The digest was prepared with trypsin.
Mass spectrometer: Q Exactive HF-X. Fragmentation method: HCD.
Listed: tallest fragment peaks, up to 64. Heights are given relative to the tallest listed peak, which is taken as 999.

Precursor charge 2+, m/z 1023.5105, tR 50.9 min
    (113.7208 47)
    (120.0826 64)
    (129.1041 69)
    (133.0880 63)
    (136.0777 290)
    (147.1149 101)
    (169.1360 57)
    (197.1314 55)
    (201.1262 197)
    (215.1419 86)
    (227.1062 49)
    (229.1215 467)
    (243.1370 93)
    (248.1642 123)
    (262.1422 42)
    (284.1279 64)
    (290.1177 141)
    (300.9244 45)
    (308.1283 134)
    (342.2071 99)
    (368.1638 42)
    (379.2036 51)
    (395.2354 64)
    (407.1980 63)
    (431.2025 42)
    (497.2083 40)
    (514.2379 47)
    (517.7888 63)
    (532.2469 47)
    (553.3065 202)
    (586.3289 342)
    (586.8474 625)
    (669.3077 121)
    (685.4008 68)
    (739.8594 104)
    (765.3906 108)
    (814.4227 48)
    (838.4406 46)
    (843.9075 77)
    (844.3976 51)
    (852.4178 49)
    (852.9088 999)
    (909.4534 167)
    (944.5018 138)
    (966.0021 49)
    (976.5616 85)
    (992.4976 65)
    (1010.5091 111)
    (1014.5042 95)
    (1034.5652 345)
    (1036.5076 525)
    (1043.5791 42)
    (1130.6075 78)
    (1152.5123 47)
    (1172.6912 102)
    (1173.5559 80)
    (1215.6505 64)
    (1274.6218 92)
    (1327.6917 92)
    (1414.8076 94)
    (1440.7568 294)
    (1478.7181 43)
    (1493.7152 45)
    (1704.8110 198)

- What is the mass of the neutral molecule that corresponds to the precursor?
  It comes to 2045.006 Da, via (m/z − 1.00728) × 2.

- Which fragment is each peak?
  y1+ (147.1149), y2+ (248.1642), y3+ (395.2354), y5+ (553.3065), y7+ (765.3906), y8+ (852.4178), y10+ (1036.5076), y12+ (1274.6218), y14+ (1478.7181), y14++ (739.8594), y16+ (1704.8110), y16++ (852.9088), y17++ (909.4534), y18++ (966.0021), b2+ (229.1215), b3+ (342.2071), b9+ (1010.5091), b14+ (1493.7152), y1-H2O+ (129.1041), y16-H2O++ (843.9075), y16-NH3++ (844.3976), b9-H2O+ (992.4976), a2+ (201.1262), parent-H2O++ (1014.5042), int(PE) (227.1062), int(PEG) (284.1279), int(GTFT) (407.1980), int(PEGFT) (532.2469), int(PEGFTH) (669.3077), F immonium (120.0826)

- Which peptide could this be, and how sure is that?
  DLLPEGFTHPSSPN(+0.98)GTFTK
Assignment confidence: very strong, 98%